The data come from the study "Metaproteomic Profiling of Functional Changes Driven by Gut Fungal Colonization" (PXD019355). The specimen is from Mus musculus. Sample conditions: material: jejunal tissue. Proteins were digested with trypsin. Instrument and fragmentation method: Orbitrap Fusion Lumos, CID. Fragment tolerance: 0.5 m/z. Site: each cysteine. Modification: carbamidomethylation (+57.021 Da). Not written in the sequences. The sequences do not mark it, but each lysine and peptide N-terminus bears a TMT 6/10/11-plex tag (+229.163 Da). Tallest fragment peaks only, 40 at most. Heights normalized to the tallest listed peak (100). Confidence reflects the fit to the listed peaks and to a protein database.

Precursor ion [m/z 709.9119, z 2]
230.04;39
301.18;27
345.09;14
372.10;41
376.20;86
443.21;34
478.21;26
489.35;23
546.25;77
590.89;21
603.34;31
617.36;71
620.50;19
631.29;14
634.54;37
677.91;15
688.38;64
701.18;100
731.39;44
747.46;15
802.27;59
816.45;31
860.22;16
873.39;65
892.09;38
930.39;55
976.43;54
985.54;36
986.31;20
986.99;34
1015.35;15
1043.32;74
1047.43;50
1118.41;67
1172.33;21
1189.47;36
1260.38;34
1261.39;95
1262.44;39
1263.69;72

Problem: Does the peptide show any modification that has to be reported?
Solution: Modifications to report: none.

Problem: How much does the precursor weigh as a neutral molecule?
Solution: It is 1417.809 Da, since (m/z − 1.00728) × 2 gives that value.

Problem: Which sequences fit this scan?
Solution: AAACQAAGIK, 99%

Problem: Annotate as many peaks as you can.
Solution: 376.20 (y(1)), 489.35 (y(2)), 546.25 (y(3)), 617.36 (y(4)), 688.38 (y(5)), 345.09 (y(5)++), 816.45 (y(6)), 976.43 (y(7)), 1047.43 (y(8)), 1118.41 (y(9)), 301.18 (b(1)), 372.10 (b(2)), 443.21 (b(3)), 603.34 (b(4)), 731.39 (b(5)), 802.27 (b(6)), 873.39 (b(7)), 930.39 (b(8)), 1043.32 (b(9)), 701.18 (p-H2O++)

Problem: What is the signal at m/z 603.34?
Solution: mz=603.34; ion=b(4); description=the first 4 residues (AAAC), charge 1+

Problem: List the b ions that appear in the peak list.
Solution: b1, b2, b3, b4, b5, b6, b7, b8 and b9.